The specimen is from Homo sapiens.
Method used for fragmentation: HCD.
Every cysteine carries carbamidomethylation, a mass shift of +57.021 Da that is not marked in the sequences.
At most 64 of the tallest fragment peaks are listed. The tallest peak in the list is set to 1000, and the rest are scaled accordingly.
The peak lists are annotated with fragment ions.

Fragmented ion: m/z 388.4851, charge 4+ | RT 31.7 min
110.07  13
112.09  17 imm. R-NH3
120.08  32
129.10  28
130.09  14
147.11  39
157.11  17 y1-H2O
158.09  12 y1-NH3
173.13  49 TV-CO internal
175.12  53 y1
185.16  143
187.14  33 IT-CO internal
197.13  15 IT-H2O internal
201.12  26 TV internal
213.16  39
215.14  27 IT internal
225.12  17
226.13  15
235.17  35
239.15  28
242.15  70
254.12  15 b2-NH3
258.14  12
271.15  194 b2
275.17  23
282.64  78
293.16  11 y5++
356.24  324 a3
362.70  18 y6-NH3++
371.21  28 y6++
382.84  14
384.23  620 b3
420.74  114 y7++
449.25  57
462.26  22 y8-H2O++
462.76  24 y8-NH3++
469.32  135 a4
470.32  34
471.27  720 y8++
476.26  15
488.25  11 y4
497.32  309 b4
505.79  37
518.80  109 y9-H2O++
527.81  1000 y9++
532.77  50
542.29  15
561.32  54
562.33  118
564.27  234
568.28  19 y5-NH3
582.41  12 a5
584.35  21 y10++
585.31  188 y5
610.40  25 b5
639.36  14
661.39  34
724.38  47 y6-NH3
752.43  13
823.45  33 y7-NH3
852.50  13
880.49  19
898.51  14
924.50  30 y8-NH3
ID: RNLIITVRPANQR
Confidence in the match: near certain, 99%
Also possible: none close
Modifications: none
Molecular formula: C66H119N25O18
Intensity explained: 76%
Bond coverage: 9 of 12
Source protein: Partitioning defective 6 homolog beta (PARD6B, Q9BYG5)
Location: 240-252
Precursor neutral mass: 1549.911 Da
Order taken from the database: R1-N2, A10-Q12